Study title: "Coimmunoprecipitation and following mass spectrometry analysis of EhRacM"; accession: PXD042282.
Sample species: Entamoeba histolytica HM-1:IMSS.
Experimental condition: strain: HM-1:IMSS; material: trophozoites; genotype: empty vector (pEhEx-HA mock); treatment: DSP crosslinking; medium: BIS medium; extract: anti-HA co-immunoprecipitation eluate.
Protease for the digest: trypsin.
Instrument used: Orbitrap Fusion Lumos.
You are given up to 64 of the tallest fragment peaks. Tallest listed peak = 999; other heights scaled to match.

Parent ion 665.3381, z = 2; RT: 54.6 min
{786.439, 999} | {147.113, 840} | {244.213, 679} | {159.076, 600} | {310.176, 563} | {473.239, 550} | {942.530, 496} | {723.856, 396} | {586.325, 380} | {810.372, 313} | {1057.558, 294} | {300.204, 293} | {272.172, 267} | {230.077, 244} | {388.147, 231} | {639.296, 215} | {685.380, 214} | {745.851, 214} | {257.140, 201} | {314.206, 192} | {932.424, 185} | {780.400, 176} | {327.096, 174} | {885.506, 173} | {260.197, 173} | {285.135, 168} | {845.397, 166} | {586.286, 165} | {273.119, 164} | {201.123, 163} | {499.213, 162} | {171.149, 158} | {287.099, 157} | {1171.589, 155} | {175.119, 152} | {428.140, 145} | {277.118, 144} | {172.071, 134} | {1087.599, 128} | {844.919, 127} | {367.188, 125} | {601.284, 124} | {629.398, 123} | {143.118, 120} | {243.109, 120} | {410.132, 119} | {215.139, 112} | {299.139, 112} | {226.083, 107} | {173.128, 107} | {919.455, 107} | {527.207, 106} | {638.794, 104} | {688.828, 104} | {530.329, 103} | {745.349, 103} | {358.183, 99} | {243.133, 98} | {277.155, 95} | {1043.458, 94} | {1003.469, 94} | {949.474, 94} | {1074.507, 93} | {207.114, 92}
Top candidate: TGNDGVTVLYYK
Probability correct: 99%
Could also be: none close
Mass error: +0.3 ppm
Matched intensity: 49%
Backbone bonds with an ion: 9 of 11
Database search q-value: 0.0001
Precursor neutral mass: 1328.662 Da
What each peak is:
mz,ion
147.113,y1
310.176,y2
473.239,y3
586.325,y4
786.439,y6
885.506,y7
942.530,y8
1057.558,y9
1171.589,y10
159.076,b2
273.119,b3
388.147,b4
428.140,b5-NH3
527.207,b6-NH3
1003.469,b10-NH3
172.071,internal GN
173.128,internal VT-CO
201.123,internal VT
230.077,internal ND
277.155,internal LY
287.099,internal GND
314.206,internal TVL